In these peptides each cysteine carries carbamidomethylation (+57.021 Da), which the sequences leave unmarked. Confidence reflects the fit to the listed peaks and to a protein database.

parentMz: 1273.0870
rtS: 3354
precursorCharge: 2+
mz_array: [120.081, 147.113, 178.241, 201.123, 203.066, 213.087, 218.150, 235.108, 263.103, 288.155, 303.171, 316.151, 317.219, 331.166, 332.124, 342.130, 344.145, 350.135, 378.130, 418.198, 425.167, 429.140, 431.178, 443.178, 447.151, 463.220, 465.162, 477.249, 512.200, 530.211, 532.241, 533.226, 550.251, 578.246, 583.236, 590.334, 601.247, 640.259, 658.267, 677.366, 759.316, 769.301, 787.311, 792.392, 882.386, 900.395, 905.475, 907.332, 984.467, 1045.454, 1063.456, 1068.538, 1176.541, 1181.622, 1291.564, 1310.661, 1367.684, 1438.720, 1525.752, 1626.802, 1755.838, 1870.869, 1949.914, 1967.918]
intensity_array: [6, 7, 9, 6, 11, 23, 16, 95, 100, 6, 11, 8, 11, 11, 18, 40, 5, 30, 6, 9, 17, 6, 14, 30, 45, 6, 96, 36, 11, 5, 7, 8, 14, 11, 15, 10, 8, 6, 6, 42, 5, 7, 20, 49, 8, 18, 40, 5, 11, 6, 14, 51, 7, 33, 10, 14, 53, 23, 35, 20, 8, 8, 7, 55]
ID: DFSDIPDETSAGELYIDSLCVAK
Confidence: uncertain, 50%
Other contenders: DFSDIPDETSAGELYIDSICVAK - uncertain, 50%
These differ only by I and L, which have the same mass.
Annotation for the first candidate: F immonium at 120.081 | y1 at 147.113 | y2-17 at 201.123 | SD internal at 203.066 | PD internal at 213.087 | y2 at 218.150 | a2 at 235.108 | b2 at 263.103 | SDI internal at 316.151 | y3 at 317.219 | b3-18 at 332.124 | PDE internal at 342.130 | b3 at 350.135 | PDET internal at 443.178 | b4-18 at 447.151 | FSDI internal at 463.220 | b4 at 465.162 | y4 at 477.249 | PDETS internal at 530.211 | a5 at 550.251 | b5 at 578.246 | y5 at 590.334 | PDETSA internal at 601.247 | y6 at 677.366 | y7 at 792.392 | y8 at 905.475 | y18^2 at 984.467 | y9 at 1068.538 | y10 at 1181.622 | y11 at 1310.661 | y12 at 1367.684 | y13 at 1438.720 | y14 at 1525.752 | y15 at 1626.802 | y16 at 1755.838 | y17 at 1870.869 | y18-18 at 1949.914 | y18 at 1967.918

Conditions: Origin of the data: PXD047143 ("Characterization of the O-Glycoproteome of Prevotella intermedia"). The sample was obtained from Prevotella intermedia ATCC 25611 = DSM 20706. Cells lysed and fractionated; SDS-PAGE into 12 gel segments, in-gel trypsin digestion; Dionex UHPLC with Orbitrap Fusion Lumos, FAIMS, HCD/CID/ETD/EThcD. Sample conditions: strain: ATCC 25611. The proteins were cleaved with trypsin. Acquired on Orbitrap Fusion Lumos with HCD.